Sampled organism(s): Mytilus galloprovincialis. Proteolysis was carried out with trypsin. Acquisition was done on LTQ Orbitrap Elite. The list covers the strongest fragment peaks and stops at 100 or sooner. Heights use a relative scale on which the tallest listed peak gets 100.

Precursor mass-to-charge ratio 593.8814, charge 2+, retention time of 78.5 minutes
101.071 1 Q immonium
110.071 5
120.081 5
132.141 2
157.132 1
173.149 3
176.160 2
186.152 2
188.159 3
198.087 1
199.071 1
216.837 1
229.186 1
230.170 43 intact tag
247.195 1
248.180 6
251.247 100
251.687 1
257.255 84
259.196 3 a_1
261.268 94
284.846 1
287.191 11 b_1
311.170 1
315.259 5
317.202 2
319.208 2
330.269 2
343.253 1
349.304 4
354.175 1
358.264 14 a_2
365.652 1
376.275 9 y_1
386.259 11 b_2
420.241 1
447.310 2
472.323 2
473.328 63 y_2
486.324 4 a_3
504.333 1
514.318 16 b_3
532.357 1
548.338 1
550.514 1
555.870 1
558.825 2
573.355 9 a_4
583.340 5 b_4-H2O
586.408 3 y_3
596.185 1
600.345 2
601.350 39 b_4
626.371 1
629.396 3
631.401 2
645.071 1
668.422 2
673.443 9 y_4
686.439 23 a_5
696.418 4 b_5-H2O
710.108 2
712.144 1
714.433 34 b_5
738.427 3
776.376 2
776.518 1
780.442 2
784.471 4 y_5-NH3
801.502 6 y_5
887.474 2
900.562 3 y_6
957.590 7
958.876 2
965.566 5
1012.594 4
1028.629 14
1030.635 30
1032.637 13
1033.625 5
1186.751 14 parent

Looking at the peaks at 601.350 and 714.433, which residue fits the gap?
Gap: 113.083 | Match: leucine or isoleucine (L/I) | Residue mass: 113.084

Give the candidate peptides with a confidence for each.
[+229.1629]-GVQSLPK[+229.1629]
ID confidence: very high
Alternative assignments: none close